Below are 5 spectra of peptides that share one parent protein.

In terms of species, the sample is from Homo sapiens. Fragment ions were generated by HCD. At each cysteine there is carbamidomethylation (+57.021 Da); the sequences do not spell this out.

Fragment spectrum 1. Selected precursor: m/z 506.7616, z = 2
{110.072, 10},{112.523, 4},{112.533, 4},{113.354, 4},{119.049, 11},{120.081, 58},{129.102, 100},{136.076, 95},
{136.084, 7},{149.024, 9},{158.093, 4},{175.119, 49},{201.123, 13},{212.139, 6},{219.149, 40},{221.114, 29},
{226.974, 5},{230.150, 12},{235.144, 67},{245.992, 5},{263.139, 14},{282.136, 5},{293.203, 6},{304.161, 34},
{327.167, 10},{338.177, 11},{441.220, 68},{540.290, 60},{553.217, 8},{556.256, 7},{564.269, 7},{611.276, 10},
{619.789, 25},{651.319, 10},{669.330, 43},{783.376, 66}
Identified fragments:
- 175.119: y1 +R
- 304.161: y2 +E
- 441.220: y3 +H
- 540.290: y4 +V
- 669.330: y5 +E
- 783.376: y6 +N
- 230.150: b2 +TK
- 158.093: y1-NH3
- 651.319: y5-H2O
- 212.139: b2-H2O
- 327.167: b3-NH3
- 110.072: H immonium
First choice: TKNEVHER
Estimated probability: 99%
Close rivals: none

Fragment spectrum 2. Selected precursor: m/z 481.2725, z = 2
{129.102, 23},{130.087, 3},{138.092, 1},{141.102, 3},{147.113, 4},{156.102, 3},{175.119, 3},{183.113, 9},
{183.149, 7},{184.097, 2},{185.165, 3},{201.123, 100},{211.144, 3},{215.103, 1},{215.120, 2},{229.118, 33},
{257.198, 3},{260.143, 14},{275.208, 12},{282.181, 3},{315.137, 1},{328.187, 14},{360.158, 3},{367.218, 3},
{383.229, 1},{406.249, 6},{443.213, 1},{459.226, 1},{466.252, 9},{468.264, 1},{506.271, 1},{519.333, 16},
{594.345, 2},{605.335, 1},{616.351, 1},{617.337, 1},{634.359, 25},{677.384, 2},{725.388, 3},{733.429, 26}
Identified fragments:
- 147.113: y1 +K
- 275.208: y2 +K
- 406.249: y3 +M
- 519.333: y4 +L
- 634.359: y5 +D
- 733.429: y6 +V
- 367.218: y6++
- 229.118: b2 +DL
- 328.187: b3 +V
- 443.213: b4 +D
- 129.102: y1-H2O
- 130.087: y1-NH3
- 257.198: y2-H2O
- 616.351: y5-H2O
- 617.337: y5-NH3
- 201.123: a2
- 215.103: int VD
- 260.143: int MK
- 360.158: int DLM
- 459.226: int VDLM
First choice: DLVDLMKK
Estimated probability: 99%
Close rivals: none

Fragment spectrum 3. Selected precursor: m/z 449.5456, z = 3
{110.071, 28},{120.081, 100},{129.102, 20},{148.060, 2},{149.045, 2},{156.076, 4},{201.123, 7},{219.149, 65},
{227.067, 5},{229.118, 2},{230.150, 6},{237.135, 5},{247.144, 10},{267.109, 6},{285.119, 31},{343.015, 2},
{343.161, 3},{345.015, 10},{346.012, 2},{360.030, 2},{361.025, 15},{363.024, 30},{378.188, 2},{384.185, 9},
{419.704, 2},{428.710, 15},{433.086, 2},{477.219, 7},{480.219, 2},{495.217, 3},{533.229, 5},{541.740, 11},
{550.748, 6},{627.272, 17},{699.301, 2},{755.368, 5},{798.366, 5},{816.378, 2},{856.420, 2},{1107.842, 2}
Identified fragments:
- 148.060: y1 +E
- 285.119: y2 +H
- 384.185: y3 +V
- 627.272: y5 +NE
- 755.368: y6 +K
- 378.188: y6++
- 856.420: y7 +T
- 428.710: y7++
- 550.748: y9++ +ED
- 247.144: b2 +FV
- 267.109: y2-H2O
- 495.217: y4-H2O
- 419.704: y7-H2O++
- 477.219: y8-H2O++
- 541.740: y9-H2O++
- 219.149: a2
- 201.123: int VE-CO
- 229.118: int VE
- 230.150: int TK
- 237.135: int VH
- 343.161: int NEV
- 480.219: int NEVH
- 110.071: H immonium
- 120.081: F immonium
First choice: FVEDTKNEVHE
Estimated probability: 99%
Close rivals: none

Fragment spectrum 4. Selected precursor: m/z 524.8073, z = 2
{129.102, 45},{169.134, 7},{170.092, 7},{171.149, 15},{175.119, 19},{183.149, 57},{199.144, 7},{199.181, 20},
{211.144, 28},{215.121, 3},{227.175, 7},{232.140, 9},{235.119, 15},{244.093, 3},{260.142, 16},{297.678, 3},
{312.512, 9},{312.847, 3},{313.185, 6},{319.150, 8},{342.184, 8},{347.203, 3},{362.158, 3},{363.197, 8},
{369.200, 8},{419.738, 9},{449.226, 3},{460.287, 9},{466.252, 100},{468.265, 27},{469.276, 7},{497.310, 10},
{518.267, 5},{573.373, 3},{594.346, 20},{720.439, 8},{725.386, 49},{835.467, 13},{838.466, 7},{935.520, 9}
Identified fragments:
- 175.119: y1 +R
- 232.140: y2 +G
- 369.200: y3 +H
- 466.252: y4 +P
- 594.346: y5 +K
- 297.678: y5++
- 725.386: y6 +M
- 363.197: y6++
- 838.466: y7 +I
- 419.738: y7++
- 935.520: y8 +P
- 468.265: y8++
- 211.144: b2 +LP
- 449.226: y4-NH3
- 183.149: a2
- 235.119: int PH
- 260.142: int MK
- 342.184: int PIM
First choice: LPIMKPHGR
Estimated probability: 99%
Close rivals: none

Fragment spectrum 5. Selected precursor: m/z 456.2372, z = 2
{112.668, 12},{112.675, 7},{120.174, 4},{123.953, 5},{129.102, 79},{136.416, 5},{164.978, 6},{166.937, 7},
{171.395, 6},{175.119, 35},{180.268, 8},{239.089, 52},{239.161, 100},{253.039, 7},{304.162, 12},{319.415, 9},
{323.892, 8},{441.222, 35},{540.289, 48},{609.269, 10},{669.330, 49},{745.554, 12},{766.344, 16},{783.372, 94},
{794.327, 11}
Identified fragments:
- 175.119: y1 +R
- 304.162: y2 +E
- 441.222: y3 +H
- 540.289: y4 +V
- 669.330: y5 +E
- 783.372: y6 +N
- 766.344: y6-NH3
First choice: KNEVHER
Estimated probability: 99%
Close rivals: none

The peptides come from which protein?
Carbonyl reductase [NADPH] 3 (CBR3, O75828).

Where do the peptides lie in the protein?
LPIMKPHGR (126-134), DLVDLMKK (167-174), FVEDTKNEVHE (175-185), TKNEVHER (179-186), KNEVHER (180-186).

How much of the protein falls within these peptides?
The sequence coverage is 29 of 277 residues, equal to 10%.